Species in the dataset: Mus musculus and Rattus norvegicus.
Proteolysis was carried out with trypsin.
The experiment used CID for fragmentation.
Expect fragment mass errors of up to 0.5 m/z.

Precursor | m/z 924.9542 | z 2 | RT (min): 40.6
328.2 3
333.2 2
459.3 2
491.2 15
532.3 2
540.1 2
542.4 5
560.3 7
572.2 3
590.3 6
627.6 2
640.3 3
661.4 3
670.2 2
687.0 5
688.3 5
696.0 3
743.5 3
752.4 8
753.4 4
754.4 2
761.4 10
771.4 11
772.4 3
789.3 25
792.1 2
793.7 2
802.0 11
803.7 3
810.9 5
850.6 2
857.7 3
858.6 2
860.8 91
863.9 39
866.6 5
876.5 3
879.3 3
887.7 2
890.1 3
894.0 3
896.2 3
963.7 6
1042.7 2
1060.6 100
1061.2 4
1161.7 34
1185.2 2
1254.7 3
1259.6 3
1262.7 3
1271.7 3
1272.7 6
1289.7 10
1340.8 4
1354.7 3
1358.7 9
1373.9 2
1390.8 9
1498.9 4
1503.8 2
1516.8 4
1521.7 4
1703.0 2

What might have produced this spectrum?
DIVMTQTPSSQAVSAGEK (confidence 0.99)

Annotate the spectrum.
328.2 -> b3; 333.2 -> y3; 459.3 -> b4; 491.2 -> y5; 532.3 -> a5; 542.4 -> b5-H2O; 560.3 -> b5; 590.3 -> y6; 661.4 -> y7; 688.3 -> b6; 696.0 -> y14²⁺; 761.4 -> a7 or y15²⁺; 771.4 -> b7-H2O or y8-H2O; 789.3 -> b7 or y8; 802.0 -> y16-H2O²⁺; 810.9 -> y16²⁺; 876.5 -> y9; 1060.6 -> y11; 1161.7 -> y12; 1259.6 -> b12; 1271.7 -> y13-H2O; 1272.7 -> y13-NH3; 1289.7 -> y13; 1340.8 -> b13-H2O; 1358.7 -> b13; 1390.8 -> y14; 1498.9 -> b15-H2O; 1503.8 -> y15-H2O; 1516.8 -> b15; 1521.7 -> y15

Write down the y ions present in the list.
y3, y5, y6, y7, y9, y11, y12, y13, y14, y15 and y16.